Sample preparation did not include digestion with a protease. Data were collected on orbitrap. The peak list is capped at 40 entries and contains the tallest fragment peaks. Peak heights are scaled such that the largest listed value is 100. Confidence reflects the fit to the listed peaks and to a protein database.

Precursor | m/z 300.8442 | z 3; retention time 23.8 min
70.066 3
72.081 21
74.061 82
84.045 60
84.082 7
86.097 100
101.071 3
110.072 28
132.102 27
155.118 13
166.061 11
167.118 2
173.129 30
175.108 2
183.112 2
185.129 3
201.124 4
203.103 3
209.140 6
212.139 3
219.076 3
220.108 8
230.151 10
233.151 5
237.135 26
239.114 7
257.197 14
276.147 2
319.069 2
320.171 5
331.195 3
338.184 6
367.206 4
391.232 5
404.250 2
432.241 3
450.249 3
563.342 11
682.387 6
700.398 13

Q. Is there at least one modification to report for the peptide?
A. Negative.

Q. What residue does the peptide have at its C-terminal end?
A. Leucine or isoleucine, L/I.

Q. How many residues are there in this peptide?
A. Its length is 8 residues.

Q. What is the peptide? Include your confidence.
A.
- TVHTKTTL (0.98)

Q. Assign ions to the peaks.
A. imm(V) (72.081); a1 (74.061); imm(K-NH3) (84.082); imm(L/I) (86.097); imm(H) (110.072); y1 (132.102); a2 (173.129); internal-TT-CO (175.108); b2-H2O (183.112); b2 (201.124); internal-TT (203.103); internal-VH-CO (209.140); internal-TK-H2O (212.139); internal-TK (230.151); y2 (233.151); internal-VH (237.135); internal-HT (239.114); b3-H2O (320.171); b3 (338.184); y7-H2O^2 (391.232); y5 (563.342); y6-H2O (682.387); y6 (700.398)

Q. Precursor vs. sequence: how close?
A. Taking 300.8432 as the calculated m/z, the error equals +3.5 ppm.

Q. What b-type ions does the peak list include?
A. b2 and b3.

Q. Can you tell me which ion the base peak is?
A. The peak at m/z 86.097 is the ion imm(L/I), which here means the immonium ion of leucine or isoleucine.